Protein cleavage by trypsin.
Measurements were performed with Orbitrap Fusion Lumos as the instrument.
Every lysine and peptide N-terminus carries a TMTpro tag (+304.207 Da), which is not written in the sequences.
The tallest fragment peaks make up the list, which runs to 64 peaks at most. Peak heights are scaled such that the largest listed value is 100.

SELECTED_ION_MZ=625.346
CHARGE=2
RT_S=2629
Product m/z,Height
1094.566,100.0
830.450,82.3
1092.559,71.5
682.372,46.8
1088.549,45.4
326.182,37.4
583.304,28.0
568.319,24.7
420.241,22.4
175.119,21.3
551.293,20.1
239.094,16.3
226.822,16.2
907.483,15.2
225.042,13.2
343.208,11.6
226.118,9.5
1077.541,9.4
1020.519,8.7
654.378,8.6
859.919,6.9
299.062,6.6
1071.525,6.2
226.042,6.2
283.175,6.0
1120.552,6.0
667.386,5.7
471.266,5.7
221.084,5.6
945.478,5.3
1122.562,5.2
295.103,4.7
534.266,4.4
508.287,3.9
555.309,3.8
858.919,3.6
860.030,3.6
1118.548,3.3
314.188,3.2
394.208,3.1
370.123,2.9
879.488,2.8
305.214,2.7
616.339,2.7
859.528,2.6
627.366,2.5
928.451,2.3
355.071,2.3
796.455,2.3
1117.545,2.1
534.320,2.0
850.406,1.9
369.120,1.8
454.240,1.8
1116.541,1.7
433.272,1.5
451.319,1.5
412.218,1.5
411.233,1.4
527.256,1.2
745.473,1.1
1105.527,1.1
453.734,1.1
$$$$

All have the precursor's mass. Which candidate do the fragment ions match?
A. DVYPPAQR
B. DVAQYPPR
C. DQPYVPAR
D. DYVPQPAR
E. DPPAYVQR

Candidate D, DYVPQPAR. b and y ions matched: 6 for A, 3 for B, 5 for C, 10 for D and 3 for E.

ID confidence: very high, 99%
Ions assigned: 175.12 is y1 | 343.21 is y3 | 471.27 is y4 | 568.32 is y5 | 667.39 is y6 | 830.45 is y7 | 420.24 is b1 | 583.30 is b2 | 682.37 is b3 | 907.48 is b5 | 326.18 is y3-17 | 454.24 is y4-17 | 551.29 is y5-17 | 555.31 is a2 | 654.38 is a3 | 879.49 is a5 | 616.34 is prec-18^2+ | 226.12 is internal-PQ | 394.21 is internal-PQPA | 305.21 is intact tag